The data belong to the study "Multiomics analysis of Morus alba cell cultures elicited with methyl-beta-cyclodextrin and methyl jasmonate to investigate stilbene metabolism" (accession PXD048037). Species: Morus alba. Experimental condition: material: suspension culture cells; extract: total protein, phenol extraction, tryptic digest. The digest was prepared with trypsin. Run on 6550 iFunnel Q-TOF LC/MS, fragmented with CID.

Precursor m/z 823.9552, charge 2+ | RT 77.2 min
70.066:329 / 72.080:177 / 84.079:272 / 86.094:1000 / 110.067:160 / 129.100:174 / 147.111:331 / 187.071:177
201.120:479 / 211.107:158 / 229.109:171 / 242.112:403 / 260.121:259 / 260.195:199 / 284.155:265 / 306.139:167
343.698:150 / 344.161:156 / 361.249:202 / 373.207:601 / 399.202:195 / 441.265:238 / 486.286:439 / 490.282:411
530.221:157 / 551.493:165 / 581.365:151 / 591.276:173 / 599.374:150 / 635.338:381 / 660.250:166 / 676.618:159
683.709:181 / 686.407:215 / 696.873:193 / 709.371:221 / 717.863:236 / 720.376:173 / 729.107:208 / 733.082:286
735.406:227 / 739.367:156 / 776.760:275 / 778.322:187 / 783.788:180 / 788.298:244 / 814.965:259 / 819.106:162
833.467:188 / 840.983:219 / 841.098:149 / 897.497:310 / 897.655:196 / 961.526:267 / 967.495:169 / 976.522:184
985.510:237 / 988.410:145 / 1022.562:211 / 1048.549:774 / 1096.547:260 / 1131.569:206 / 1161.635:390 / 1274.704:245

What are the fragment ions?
{"y1+": 147.111, "y2+": 260.195, "y3+": 361.249, "y4+": 490.282, "y6+": 720.376, "y7+": 833.467, "y8+": 961.526, "y9+": 1048.549, "y10+": 1161.635, "y11+": 1274.704, "b3+": 260.121, "b4+": 373.207, "b5+": 486.286, "b6+": 599.374, "b7+": 686.407, "y1-H2O+": 129.100, "b3-H2O+": 242.112, "b6-H2O+": 581.365, "precursor-H2O++": 814.965, "imm L/I": 86.094}

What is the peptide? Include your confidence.
TSALLLSQITEETIK
P(correct): 90%
Close rivals: n/a

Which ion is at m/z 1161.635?
Peak m/z 1161.635 -> y10+: the last 10 residues (LSQITEETIK), charge 1+.

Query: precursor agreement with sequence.
-10.9 ppm, based on a calculated m/z of 823.9642.

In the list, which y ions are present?
y1, y2, y3, y4, y6, y7, y8, y9, y10 and y11.

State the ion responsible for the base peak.
The m/z 86.094 peak is imm L/I, meaning the immonium ion of leucine or isoleucine.